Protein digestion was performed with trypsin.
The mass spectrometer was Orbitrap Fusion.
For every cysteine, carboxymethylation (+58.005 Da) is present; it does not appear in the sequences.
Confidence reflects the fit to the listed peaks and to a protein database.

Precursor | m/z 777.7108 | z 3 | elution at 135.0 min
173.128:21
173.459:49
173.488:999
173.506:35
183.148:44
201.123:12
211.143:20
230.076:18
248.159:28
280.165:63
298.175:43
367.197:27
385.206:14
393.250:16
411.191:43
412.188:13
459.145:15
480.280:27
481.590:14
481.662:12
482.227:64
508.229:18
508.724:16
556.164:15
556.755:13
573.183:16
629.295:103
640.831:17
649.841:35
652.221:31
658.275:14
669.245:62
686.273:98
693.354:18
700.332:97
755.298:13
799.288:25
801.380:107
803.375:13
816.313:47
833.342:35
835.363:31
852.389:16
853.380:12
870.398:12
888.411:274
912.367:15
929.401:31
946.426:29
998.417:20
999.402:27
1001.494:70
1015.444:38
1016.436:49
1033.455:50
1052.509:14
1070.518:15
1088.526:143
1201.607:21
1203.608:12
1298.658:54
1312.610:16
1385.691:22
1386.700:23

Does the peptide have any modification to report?
Yes. To report: dioxidation on M19.

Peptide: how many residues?
21 amino acid residues.

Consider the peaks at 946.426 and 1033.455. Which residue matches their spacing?
The gap equals 87.029 and corresponds to serine (S), which has a residue mass of 87.032.

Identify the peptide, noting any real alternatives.
NDNDNIFLSPLSISTAFAM[Dioxidation]TK, 90%

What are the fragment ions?
173.128 → internal LS-CO
183.148 → internal PL-CO
201.123 → internal LS
211.143 → internal PL
230.076 → b2
248.159 → y2
280.165 → internal LSP-H2O
298.175 → internal LSP
385.206 → internal SPLS
411.191 → y3
459.145 → b4
482.227 → y4
556.164 → b5-NH3
573.183 → b5
629.295 → y5
640.831 → y12-H2O^2+
649.841 → y12^2+
658.275 → a6
669.245 → b6-NH3
686.273 → b6
693.354 → y13^2+
700.332 → y6
801.380 → y7
816.313 → b7-NH3
833.342 → b7
870.398 → y8-H2O
888.411 → y8
929.401 → b8-NH3
946.426 → b8
1001.494 → y9
1015.444 → b9-H2O
1016.436 → b9-NH3
1033.455 → b9
1070.518 → y10-H2O
1088.526 → y10
1201.607 → y11
1298.658 → y12
1312.610 → b12-H2O
1385.691 → y13
1386.700 → y13 iso1

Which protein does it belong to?
Antithrombin-III (A0A8D0Y1Q2), residues 104 to 124; it is shared, with other genes numbering 13.

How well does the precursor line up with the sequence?
Error in ppm: +0.2 (calculated m/z 777.7106).

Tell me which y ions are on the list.
y2, y3, y4, y5, y6, y7, y8, y9, y10, y11, y12 and y13.